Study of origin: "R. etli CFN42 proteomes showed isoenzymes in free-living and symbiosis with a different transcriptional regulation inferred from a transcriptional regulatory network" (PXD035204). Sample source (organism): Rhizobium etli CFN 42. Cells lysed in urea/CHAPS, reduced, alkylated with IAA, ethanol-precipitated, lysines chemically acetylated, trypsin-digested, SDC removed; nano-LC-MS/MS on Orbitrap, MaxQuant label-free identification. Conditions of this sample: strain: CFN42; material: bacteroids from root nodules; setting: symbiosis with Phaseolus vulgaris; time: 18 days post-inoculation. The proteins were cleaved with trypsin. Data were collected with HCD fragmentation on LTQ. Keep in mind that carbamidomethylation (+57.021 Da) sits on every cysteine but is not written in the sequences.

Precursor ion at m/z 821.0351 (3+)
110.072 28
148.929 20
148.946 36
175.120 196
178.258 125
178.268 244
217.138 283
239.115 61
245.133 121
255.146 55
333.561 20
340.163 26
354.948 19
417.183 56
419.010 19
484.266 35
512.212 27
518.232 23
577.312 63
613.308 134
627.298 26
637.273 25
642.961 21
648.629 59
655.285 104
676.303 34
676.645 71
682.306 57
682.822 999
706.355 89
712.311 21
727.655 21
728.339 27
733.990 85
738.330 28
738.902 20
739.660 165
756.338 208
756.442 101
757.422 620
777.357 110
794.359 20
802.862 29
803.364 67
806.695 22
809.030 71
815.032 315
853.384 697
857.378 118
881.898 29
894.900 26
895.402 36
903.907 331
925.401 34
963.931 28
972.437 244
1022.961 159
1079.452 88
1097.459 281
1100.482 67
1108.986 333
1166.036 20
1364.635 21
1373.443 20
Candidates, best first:
* MLGDTHTPEDVRHDEDETAHR (prob. 0.99)
PTMs: none | Monoisotopic mass: 2460.0724 Da | Explained intensity: 72% | Bonds covered: 13 of 20 | Protein: Hypothetical conserved protein (RHE_CH00257, Q2KDK6) | Residues: 155-175 | Organism: Rhizobium etli | Precursor neutral mass: 2460.083 Da | Stretches of unproven order: G3-D4, E9-D10, V11-D14, T18-H20
Fragment ions: immonium H at 110.072, y1+ at 175.120, a2+ at 217.138, int. TH at 239.115, b2+ at 245.133, int. THT at 340.163, b4+ at 417.183, y4+ at 484.266, b5+ at 518.232, y5+ at 613.308, a6+ at 627.298, b6-H2O+ at 637.273, b6+ at 655.285, y11++ at 682.822, y6+ at 728.339, b7-H2O+ at 738.330, y19+++ at 739.660, b7+ at 756.338, y20+++ at 777.357, b14++ at 802.862, p-H2O+++ at 815.032, b8+ at 853.384, y7+ at 857.378, y15-H2O++ at 894.900, y15-NH3++ at 895.402, y15++ at 903.907, y16-NH3++ at 963.931, y16++ at 972.437, y17++ at 1022.961, b10-H2O+ at 1079.452, b10+ at 1097.459, y19-NH3++ at 1100.482, y19++ at 1108.986, y11+ at 1364.635